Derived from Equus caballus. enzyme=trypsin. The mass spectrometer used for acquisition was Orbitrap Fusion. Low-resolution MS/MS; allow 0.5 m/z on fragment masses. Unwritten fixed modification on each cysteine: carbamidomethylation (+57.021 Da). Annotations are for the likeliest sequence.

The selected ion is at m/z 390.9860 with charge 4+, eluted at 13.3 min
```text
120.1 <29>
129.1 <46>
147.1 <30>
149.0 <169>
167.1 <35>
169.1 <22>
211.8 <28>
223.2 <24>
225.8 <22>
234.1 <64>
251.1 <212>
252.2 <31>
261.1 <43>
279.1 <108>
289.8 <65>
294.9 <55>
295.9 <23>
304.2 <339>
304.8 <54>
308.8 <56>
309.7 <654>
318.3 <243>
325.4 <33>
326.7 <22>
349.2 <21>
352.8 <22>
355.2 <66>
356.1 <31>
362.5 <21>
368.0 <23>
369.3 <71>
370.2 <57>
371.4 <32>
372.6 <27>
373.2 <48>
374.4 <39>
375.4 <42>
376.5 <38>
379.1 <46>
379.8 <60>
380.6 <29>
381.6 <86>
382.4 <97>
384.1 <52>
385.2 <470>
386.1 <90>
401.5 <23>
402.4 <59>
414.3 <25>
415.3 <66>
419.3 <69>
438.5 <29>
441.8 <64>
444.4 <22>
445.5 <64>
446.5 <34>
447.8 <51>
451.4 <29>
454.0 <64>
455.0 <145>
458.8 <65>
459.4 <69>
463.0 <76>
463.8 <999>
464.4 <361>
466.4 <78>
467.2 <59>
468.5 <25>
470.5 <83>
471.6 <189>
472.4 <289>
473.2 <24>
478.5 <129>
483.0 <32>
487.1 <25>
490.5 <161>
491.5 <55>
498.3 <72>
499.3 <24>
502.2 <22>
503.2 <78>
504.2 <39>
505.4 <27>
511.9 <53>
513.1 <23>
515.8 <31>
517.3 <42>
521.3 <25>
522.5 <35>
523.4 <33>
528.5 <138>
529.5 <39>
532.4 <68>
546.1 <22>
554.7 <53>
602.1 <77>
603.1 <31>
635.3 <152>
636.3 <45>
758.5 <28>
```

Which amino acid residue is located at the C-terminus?
Residue: lysine (K).

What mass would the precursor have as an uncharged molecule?
Computed: 1559.915 Da. Method: (m/z − 1.00728) × 4.

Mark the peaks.
147.1 (y1 +K) | 517.3 (y4 +EQL) | 758.5 (y6 +LK) | 463.8 (y8(2+) +PA) | 309.7 (y8(3+)) | 385.2 (b3 +LRD) | 498.3 (b4 +L) | 635.3 (b5 +H) | 318.3 (b5(2+)) | 472.4 (b12(3+)) | 455.0 (y8-H2O(2+)) | 386.1 (b3 M+1) | 636.3 (b5 M+1)

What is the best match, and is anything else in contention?
- LRDLHPALKEQLK	99%

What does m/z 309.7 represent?
The identity of the m/z 309.7 peak is y8(3+): the last 8 residues (PALKEQLK), charge 3+.

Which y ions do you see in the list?
y1, y4, y6 and y8.